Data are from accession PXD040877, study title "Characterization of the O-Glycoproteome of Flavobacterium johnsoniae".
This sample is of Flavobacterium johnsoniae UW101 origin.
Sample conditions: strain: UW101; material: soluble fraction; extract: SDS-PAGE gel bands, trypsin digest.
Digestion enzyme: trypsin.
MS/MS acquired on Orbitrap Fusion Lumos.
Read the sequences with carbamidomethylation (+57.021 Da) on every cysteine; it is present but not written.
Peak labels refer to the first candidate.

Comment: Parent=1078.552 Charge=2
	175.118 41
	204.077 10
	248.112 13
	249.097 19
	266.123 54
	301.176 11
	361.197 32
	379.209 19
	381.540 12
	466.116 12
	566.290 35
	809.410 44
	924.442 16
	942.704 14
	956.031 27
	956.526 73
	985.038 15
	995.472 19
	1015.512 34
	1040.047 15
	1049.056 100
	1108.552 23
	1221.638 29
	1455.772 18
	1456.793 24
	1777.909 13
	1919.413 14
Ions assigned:
175.118  y1
248.112  b2-H2O
249.097  b2-NH3
266.123  b2
361.197  b3-H2O
379.209  b3
566.290  y4
809.410  y6
924.442  y7
995.472  y8
1108.552  y9
1221.638  y10
1777.909  y15
Best candidate: HQIQNSQVLLADKDYIDR
Certainty: 98%
Mods: none; Formula: C93H150N28O31; Bond coverage: 9 of 17; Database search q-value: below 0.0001; From protein: Sugar binding protein/LacI transcriptional regulator (Fjoh_4042, A5FCM3); Measured neutral mass: 2155.089 Da; Residues the ladder does not order: H1-Q2, Q4-V8, K13-D14, Y15-D17